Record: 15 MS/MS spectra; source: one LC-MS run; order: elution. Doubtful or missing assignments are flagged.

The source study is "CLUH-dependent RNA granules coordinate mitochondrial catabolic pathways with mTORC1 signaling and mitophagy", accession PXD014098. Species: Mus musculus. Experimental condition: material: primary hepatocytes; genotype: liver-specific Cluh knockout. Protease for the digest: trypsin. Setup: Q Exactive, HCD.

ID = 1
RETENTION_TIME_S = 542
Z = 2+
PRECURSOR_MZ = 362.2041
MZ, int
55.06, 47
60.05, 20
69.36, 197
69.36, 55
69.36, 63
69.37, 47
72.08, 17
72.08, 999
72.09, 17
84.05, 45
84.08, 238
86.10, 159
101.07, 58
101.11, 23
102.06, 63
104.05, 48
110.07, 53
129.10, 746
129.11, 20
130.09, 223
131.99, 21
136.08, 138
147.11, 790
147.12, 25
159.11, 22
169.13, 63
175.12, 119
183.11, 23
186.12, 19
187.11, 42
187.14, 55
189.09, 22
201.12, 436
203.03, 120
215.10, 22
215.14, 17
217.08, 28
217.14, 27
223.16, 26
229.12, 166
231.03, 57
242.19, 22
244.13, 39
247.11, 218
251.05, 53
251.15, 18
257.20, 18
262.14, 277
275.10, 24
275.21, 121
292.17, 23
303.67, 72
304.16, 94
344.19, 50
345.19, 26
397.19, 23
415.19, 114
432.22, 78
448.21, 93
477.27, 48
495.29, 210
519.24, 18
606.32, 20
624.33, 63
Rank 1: not identified

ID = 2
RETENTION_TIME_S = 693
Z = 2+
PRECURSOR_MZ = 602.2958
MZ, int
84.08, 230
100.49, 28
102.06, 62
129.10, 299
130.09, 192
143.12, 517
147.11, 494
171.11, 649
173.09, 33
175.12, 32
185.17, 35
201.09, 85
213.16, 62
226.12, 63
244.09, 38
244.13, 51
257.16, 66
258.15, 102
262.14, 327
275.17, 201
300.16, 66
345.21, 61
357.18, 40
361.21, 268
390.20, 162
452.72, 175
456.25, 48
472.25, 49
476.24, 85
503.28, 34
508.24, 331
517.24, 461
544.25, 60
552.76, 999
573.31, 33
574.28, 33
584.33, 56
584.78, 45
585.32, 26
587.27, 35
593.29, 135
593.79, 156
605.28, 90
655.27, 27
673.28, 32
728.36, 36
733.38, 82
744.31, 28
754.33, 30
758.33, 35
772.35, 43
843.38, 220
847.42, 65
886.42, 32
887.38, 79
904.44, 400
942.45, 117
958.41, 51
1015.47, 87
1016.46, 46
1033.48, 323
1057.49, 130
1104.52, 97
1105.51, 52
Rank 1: no peptide assigned

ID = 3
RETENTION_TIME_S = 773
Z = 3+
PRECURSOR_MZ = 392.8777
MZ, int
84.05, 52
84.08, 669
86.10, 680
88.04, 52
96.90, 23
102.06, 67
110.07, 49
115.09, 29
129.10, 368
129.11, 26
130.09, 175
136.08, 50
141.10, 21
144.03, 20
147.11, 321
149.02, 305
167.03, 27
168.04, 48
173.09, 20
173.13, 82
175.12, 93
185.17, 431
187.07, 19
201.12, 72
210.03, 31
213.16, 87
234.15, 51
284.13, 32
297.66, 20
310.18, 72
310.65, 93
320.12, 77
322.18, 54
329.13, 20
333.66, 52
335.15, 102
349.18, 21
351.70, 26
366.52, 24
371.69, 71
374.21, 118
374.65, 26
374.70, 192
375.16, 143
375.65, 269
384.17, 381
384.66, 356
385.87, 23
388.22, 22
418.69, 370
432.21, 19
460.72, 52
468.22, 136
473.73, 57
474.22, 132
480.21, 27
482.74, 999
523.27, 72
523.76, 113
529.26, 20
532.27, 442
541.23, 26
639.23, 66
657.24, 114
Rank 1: LVTDEC(+57.02)RRK
Confidence: 95%
Elemental formula: C47H85N17O16S; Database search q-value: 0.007
Matched peaks: 482.74 (y7++), 86.10 (L/I immonium), 84.08 (K-NH3 immonium), 532.27 (y8++), 185.17 (a2), 129.10 (y1-H2O), 147.11 (y1), 374.70 (y5++), 130.09 (y1-NH3), 474.22 (y7-NH3++), 523.76 (y8-NH3++), 213.16 (b2), 173.13 (VT-CO internal), 201.12 (VT internal), 310.18 (y4++), 523.27 (y8-H2O++), 102.06 (E immonium), 473.73 (y7-H2O++), 88.04 (D immonium), 84.05 (E-H2O immonium), 432.21 (y6++)

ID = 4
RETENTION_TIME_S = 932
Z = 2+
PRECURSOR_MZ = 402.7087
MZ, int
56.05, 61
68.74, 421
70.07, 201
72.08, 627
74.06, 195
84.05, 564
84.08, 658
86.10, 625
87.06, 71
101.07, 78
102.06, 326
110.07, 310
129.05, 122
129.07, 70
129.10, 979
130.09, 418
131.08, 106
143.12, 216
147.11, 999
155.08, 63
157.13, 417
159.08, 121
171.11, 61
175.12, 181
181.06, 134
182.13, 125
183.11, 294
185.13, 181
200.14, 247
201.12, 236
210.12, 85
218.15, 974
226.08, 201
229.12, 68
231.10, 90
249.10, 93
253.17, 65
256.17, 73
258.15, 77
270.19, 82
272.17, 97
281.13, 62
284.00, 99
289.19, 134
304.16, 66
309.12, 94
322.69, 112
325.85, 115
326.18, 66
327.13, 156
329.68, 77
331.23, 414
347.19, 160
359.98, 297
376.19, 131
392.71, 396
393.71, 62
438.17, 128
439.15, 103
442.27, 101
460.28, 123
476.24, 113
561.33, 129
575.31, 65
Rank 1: no confident match

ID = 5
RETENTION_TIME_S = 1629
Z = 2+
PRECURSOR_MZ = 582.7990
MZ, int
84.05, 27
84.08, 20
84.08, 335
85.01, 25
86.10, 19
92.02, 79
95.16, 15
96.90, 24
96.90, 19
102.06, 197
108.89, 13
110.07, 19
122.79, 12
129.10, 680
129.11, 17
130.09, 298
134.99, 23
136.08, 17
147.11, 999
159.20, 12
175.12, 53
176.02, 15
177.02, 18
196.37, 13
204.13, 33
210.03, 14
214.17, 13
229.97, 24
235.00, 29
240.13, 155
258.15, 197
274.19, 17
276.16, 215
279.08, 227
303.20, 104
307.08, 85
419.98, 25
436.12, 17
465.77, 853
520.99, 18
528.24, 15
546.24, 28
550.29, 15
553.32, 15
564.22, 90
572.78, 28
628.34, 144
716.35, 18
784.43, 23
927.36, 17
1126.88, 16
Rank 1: no peptide assigned

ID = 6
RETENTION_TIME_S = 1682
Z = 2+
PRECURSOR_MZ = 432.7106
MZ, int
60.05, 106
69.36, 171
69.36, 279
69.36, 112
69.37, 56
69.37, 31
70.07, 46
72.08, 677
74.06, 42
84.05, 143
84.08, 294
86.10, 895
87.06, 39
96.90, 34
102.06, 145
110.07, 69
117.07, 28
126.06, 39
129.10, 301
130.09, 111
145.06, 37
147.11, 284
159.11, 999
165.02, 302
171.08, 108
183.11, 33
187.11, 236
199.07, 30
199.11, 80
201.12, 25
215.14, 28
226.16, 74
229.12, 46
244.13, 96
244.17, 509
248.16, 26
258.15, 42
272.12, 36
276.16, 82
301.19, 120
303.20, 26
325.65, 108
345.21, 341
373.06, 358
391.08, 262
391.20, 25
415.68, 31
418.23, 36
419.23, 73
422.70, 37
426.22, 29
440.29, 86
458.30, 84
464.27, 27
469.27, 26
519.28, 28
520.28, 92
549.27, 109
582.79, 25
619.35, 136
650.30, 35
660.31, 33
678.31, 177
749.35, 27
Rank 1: VSGVMDEK
Confidence: 25%
Matched peaks: 159.11 (a2), 72.08 (V immonium), 129.10 (y1-H2O), 84.08 (K-NH3 immonium), 147.11 (y1), 187.11 (b2), 678.31 (y6), 102.06 (E immonium), 84.05 (E-H2O immonium), 130.09 (y1-NH3), 60.05 (S immonium), 244.13 (b3), 276.16 (y2), 258.15 (y2-H2O), 660.31 (y6-H2O)

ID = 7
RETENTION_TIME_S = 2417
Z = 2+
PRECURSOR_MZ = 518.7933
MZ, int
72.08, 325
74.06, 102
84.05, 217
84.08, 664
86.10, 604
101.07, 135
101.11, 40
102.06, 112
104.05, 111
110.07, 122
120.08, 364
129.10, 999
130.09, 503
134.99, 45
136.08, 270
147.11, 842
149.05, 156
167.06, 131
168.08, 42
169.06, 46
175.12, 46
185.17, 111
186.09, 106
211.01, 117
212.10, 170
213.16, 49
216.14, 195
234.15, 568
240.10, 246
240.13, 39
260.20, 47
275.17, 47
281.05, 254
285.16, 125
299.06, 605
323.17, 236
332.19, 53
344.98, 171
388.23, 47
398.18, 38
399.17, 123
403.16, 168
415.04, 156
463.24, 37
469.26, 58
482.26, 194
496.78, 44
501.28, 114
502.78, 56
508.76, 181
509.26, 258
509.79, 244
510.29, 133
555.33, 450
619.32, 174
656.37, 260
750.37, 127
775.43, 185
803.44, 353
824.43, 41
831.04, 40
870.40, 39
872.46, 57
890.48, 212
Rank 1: VIRADTFSK
Confidence: 90%
Elemental formula: C46H77N13O14; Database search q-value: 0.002
Matched peaks: 129.10 (y1-H2O), 147.11 (y1), 84.08 (K-NH3 immonium), 86.10 (L/I immonium), 234.15 (y2), 130.09 (y1-NH3), 555.33 (b5), 120.08 (F immonium), 803.44 (b7), 72.08 (V immonium), 656.37 (b6), 509.79 (prec-H2O++), 890.48 (b8), 216.14 (y2-H2O), 482.26 (y4), 510.29 (prec-NH3++), 185.17 (a2), 74.06 (T immonium), 469.26 (y8++), 872.46 (b8-H2O), 213.16 (b2), 824.43 (y7), 101.11 (K immonium)

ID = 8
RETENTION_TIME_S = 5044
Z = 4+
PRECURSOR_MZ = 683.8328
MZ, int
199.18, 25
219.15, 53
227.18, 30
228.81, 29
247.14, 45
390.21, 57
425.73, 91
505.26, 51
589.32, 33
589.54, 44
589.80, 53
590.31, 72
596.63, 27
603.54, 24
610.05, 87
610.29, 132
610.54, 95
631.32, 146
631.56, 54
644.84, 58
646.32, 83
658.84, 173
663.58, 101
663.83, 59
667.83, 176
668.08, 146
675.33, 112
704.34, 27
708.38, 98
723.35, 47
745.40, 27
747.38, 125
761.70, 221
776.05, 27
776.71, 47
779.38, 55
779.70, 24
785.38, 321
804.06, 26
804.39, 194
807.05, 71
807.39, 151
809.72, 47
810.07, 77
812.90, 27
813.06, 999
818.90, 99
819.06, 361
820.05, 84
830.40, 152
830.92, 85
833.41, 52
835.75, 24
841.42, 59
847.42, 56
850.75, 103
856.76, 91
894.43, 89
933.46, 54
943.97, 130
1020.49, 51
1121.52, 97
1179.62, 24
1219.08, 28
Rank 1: not identified

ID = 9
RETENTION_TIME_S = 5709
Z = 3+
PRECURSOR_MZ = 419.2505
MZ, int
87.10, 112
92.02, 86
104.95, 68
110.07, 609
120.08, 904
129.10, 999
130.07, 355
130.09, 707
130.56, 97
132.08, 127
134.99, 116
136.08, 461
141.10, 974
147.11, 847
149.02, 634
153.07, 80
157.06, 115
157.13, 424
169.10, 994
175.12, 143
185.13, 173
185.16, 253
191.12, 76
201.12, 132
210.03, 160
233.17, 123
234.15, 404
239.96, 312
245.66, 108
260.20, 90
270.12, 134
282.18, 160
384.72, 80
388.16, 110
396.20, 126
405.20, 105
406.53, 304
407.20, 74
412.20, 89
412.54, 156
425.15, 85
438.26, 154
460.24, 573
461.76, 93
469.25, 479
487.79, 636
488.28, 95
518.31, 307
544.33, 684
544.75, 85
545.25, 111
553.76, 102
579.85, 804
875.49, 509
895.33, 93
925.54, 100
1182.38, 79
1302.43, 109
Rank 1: no peptide assigned

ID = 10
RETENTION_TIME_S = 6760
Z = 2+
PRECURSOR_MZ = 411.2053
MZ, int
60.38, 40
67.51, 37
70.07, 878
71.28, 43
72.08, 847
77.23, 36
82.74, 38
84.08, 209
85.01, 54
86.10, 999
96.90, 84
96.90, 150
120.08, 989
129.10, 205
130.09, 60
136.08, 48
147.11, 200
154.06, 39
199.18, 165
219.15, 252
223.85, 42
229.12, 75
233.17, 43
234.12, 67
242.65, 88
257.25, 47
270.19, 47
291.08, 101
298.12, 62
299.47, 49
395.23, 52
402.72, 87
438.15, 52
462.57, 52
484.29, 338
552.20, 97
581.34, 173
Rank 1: unidentified

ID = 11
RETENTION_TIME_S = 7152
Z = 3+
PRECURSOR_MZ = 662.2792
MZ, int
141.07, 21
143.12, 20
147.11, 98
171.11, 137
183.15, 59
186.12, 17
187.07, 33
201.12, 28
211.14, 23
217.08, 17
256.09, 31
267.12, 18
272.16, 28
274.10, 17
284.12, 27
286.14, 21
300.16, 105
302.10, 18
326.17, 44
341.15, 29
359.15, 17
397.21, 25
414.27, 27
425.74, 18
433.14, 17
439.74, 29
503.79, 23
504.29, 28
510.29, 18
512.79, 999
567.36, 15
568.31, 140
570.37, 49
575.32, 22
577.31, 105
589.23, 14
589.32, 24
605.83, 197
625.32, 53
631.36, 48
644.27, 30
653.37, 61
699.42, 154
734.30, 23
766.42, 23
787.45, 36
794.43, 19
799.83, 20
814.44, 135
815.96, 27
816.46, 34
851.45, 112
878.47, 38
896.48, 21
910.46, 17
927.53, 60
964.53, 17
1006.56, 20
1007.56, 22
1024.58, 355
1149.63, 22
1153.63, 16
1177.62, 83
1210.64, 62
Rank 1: unidentified

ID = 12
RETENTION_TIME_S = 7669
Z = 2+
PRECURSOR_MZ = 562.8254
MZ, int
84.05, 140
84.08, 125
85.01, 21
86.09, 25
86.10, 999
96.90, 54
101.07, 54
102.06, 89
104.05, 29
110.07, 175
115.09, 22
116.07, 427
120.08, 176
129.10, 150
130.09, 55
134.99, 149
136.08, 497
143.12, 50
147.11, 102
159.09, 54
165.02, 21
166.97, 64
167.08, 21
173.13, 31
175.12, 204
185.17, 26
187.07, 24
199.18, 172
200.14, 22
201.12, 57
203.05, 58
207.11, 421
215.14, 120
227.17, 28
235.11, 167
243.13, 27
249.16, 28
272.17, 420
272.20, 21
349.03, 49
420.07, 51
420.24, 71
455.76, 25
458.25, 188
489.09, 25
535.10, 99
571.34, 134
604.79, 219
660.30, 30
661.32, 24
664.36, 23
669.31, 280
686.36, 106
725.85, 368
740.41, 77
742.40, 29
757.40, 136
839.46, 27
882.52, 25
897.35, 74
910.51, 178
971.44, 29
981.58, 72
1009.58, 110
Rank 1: NNRLLEVAVP
Confidence: 30%
Matched peaks: 86.10 (L/I immonium), 116.07 (y1), 910.51 (b8), 84.05 (E-H2O immonium), 215.14 (y2), 1009.58 (b9), 102.06 (E immonium), 740.41 (b6), 981.58 (a9), 420.24 (b7++), 839.46 (b7), 882.52 (a8), 455.76 (b8++)

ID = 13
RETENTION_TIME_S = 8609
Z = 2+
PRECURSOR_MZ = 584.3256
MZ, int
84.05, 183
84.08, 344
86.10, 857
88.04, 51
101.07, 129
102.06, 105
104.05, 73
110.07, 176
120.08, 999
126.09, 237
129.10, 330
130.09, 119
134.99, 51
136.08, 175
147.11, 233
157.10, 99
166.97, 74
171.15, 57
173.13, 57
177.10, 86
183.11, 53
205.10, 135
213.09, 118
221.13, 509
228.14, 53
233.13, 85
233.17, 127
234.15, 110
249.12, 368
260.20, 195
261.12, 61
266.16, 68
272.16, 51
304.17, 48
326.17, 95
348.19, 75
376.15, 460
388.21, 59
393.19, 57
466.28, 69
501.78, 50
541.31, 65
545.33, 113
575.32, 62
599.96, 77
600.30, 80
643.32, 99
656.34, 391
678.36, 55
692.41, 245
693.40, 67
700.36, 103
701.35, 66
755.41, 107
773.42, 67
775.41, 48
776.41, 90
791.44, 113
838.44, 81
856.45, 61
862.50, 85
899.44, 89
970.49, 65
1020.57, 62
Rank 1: no peptide assigned

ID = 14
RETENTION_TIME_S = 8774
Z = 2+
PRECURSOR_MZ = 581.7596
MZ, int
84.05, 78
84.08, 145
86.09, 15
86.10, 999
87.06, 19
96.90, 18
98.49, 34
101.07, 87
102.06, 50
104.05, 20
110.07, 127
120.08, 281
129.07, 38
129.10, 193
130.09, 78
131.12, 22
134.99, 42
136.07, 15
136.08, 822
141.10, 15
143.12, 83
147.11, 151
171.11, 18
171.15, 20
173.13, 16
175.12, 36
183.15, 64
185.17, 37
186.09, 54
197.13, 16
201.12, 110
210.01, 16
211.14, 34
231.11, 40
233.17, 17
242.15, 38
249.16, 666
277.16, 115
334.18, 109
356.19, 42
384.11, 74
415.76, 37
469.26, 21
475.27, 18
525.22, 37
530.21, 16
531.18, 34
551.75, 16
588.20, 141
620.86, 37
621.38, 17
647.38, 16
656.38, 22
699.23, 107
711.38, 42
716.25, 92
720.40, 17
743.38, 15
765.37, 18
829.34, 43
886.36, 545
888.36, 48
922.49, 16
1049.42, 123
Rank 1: unidentified

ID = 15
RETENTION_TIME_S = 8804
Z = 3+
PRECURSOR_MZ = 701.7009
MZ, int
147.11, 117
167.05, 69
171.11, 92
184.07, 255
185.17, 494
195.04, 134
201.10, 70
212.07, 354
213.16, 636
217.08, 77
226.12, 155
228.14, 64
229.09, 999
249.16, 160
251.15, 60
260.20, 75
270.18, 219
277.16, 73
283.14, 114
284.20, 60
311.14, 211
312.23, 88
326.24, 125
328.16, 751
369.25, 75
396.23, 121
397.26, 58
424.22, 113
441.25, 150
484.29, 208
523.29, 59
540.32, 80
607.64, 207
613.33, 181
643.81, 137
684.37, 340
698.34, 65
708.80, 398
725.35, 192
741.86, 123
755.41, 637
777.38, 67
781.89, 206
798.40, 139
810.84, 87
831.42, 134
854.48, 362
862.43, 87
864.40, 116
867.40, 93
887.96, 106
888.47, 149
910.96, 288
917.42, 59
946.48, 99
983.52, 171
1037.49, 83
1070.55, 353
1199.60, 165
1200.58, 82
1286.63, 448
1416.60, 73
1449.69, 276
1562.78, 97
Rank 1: not identified
Several fragments fit a peptide of similar m/z: NNVLVLYSESEVAAESHLK, 3+, precursor 701.37. Ions: 147.11 (y1), 229.09 (b2), 260.20 (y2), 328.16 (b3), 397.26 (y3), 441.25 (b4), 484.29 (y4), 540.32 (b5), 613.33 (y5), 684.37 (y6), 755.41 (y7), 854.48 (y8), 1070.55 (y10), 1199.60 (y11), 1286.63 (y12), 1449.69 (y13), 1562.78 (y14)